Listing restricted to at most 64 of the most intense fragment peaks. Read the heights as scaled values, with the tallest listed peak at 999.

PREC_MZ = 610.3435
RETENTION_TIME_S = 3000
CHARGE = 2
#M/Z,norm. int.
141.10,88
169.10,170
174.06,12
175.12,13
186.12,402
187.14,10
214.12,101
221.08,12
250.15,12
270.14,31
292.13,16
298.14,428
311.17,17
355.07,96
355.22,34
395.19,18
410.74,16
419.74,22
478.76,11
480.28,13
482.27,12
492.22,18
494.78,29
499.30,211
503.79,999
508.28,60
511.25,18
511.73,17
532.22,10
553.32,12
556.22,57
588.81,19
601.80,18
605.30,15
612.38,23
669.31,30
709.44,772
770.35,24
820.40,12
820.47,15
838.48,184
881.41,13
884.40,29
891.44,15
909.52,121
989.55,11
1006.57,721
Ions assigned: y_1 +R at 175.12, y_4 +PLN at 499.30, y_5 +I at 612.38, y_6 +P at 709.44, y_6++ at 355.22, y_7 +E at 838.48, y_7++ at 419.74, y_8 +A at 909.52, y_9 +P at 1006.57, y_9++ at 503.79, y_10++ +V at 553.32, b_2 +NV at 214.12, b_3 +P at 311.17, b_5 +AE at 511.25, y_4-NH3 at 482.27, y_7-H2O at 820.47, y_7-H2O++ at 410.74, y_9-NH3 at 989.55, y_9-H2O++ at 494.78, a_2 at 186.12, int. PA-CO at 141.10, int. PA at 169.10, int. PAE at 298.14, int. PAEP at 395.19, int. PAEPI at 508.28
Sequence: NVPAEPIPLNR
Match probability: 0.99
Mods: none
Elemental formula: C54H90N16O16
Cleavages seen: 8 of 10
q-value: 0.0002
Source protein: Hydrogenase subunit HymB (cbdbA846, A0A916KMF7)
Position in protein: 627-637
Neutral mass: 1218.672 Da

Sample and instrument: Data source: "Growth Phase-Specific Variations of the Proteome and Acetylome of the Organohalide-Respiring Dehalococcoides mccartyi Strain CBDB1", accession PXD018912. Material from Dehalococcoides mccartyi CBDB1 was analysed. Protease: trypsin.